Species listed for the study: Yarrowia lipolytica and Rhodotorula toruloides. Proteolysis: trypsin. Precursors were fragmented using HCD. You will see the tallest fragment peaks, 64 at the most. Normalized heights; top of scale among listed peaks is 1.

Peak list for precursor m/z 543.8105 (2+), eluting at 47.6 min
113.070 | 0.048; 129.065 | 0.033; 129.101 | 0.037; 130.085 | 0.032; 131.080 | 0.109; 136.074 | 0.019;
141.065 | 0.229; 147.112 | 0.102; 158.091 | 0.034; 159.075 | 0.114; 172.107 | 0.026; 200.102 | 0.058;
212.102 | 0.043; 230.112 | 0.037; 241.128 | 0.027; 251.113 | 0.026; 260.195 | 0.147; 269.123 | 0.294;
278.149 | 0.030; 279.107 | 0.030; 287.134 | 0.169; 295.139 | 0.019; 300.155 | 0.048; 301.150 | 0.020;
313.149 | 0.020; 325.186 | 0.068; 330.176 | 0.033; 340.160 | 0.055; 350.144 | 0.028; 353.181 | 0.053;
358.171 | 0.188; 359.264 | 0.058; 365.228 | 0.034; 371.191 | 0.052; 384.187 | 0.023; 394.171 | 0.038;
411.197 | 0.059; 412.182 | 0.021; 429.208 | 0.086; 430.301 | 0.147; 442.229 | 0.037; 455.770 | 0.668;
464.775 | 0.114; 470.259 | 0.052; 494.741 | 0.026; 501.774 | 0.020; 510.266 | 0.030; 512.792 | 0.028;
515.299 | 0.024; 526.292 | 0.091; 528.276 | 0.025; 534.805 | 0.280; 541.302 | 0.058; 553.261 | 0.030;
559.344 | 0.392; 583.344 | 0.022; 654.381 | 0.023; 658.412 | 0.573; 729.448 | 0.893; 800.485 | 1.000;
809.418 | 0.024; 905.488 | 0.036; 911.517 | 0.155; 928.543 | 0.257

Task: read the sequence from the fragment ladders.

The neutral mass calculated from the precursor m/z 543.8105 and charge 2+ is 1085.606 Da.

y series read C-terminus first; origin at water plus a proton (19.018):
y1 147.112: +128.094 = K
y2 260.195: +113.083 = L/I
y3 359.264: +99.069 = V
y4 430.301: +71.037 = A
y5 559.344: +129.043 = E
y6 658.412: +99.068 = V
y7 729.448: +71.036 = A
y8 800.485: +71.037 = A
y9 928.543: +128.058 = Q
From the last y ion up to MH+: 158.07 = maybe A + S, or G + T; order not shown

b ladder, starting at 1.007 for a proton, read from the N-terminus:
b2 159.075: +158.068 = maybe A + S, or G + T; order not shown
b3 287.134: +128.059 = Q
b4 358.171: +71.037 = A
b5 429.208: +71.037 = A
b6 528.276: +99.068 = V

Sequence with mass gaps: {158.068}QAAVEAVLK. Each L may be isoleucine.

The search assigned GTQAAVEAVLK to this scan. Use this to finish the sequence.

The gap of 158.068 is GT, calculated 158.069.
Calculated mass 1085.608 Da; observed 1085.606 Da.

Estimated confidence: confident
Annotated peaks: 129.10 = y1-H2O, 130.09 = y1-NH3, 131.08 = a2, 141.07 = b2-H2O, 147.11 = y1, 159.08 = b2, 172.11 = int. QA-CO, 200.10 = int. QA, 212.10 = int. TQ-H2O, 230.11 = int. TQ, 260.20 = y2, 269.12 = b3-H2O, 287.13 = b3, 300.16 = int. AVE, 301.15 = int. TQA, 330.18 = a4, 340.16 = b4-H2O, 358.17 = b4, 359.26 = y3, 365.23 = y7++, 371.19 = int. AAVE, 411.20 = b5-H2O, 412.18 = b5-NH3, 429.21 = b5, 430.30 = y4, 455.77 = y9-H2O++, 464.78 = y9++, 510.27 = b6-H2O, 515.30 = y10++, 528.28 = b6, 534.81 = prec-H2O++, 559.34 = y5, 658.41 = y6, 729.45 = y7, 800.49 = y8, 809.42 = b9-H2O, 911.52 = y9-NH3, 928.54 = y9